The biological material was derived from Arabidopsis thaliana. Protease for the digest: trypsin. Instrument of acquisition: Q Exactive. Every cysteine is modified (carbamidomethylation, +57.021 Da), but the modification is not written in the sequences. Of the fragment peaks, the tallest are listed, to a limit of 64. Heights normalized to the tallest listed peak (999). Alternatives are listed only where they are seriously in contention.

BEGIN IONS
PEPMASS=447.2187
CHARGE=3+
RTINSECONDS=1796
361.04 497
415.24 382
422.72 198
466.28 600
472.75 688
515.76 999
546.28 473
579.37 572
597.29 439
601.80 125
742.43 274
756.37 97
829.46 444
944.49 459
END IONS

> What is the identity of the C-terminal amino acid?
Arginine, R.

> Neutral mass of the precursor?
M = (m/z − 1.00728) × 3 = 1338.634 Da.

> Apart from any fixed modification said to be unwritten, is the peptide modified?
Yes, as follows: oxidation on M1.

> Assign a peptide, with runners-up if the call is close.
M[+15.9949]TFDSYLYKR
Reliability: 99%

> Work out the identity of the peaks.
mz,ion
466.28,y3+
472.75,y7++
546.28,y8++
579.37,y4+
742.43,y5+
829.46,y6+
944.49,y7+

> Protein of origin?
Geranylgeranyl diphosphate reductase, chloroplastic (CHLP, Q9CA67), residues 423 to 432.

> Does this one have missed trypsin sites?
1 in total, after K9.